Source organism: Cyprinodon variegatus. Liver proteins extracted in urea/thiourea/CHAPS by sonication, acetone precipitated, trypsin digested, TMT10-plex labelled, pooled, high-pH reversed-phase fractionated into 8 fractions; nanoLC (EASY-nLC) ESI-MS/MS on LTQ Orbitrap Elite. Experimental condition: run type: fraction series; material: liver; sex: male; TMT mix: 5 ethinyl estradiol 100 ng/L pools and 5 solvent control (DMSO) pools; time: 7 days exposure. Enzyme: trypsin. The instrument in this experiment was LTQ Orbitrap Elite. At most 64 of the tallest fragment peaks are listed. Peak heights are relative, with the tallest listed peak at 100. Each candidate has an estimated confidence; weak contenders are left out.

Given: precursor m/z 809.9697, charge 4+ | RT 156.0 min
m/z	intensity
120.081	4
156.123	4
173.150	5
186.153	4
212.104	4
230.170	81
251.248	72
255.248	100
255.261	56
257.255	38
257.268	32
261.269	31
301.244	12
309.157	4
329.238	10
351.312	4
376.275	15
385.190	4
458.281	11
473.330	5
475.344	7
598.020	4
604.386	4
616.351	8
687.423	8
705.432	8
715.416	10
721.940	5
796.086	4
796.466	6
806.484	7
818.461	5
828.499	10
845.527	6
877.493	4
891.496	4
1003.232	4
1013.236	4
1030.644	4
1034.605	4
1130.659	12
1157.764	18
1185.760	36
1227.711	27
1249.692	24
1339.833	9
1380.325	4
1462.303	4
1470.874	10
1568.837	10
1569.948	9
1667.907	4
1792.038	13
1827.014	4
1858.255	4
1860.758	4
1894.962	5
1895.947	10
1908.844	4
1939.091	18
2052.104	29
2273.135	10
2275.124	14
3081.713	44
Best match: not identified